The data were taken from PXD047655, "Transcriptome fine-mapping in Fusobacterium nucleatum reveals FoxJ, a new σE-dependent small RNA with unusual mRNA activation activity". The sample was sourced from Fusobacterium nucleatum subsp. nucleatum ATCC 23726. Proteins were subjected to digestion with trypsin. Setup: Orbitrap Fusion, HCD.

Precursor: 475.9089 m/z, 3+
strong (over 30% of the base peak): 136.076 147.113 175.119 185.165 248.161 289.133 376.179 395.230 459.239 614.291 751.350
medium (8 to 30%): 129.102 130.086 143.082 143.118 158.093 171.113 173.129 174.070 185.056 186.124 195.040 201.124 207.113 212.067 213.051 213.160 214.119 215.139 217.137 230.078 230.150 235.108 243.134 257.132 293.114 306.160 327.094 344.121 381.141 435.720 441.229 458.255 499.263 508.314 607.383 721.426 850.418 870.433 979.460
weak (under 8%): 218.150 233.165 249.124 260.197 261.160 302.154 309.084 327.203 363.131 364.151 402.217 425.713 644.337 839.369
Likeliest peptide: IVAYEVHDN(-nh3)GIGR
P(correct): 0.70
Other candidates: something else, 0.30
Fragment matches:
imm. Y	136.08
y1-NH3	158.09
y1	175.12
a2	185.17
b2	213.16
int(AYE)	364.15
y7^2	376.18
y8^2	425.71
y5	499.26
y6	614.29
y7	751.35
y8	850.42
y9	979.46